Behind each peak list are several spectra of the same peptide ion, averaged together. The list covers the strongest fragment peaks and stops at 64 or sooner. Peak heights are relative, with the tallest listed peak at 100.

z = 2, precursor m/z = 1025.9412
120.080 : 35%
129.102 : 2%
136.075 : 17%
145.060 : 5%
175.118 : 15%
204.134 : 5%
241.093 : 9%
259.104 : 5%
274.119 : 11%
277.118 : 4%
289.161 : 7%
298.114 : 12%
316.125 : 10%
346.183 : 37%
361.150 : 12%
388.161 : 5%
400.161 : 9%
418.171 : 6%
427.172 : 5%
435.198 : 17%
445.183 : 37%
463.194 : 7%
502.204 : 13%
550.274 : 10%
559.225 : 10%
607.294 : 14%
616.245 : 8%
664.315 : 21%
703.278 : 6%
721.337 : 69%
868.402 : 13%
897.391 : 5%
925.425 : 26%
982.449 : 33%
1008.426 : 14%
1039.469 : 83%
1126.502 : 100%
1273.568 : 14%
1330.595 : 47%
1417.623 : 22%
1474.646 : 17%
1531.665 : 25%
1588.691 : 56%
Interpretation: GGGSGFGGGSGFSGGGFGGGGFGGGR
Probability correct: 0.99
Also possible: nothing close
PTMs: none | Theoretical neutral mass: 2049.8678 Da | Explained intensity: 84%
Interpreted peaks: y14 (1126.502); y13 (1039.469); y9 (721.337); y20 (1588.691); b6-H2O (445.183); y4 (346.183); imm(F) (120.080); y12 (982.449); y11 (925.425); y19 (1531.665); y17 (1417.623); y8 (664.315); y18 (1474.646); a6 (435.198); y1 (175.118); y15 (1273.568); y7 (607.294); b7-H2O (502.204); y10 (868.402); b5-H2O (298.114); y6 (550.274); b5 (316.125); b8-H2O (559.225); b4-H2O (241.093); b9-H2O (616.245); y3 (289.161); b6 (463.194); b10-H2O (703.278); b4 (259.104); internal-GS (145.060)

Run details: The sample was obtained from Homo sapiens. Fragment ions were generated by HCD.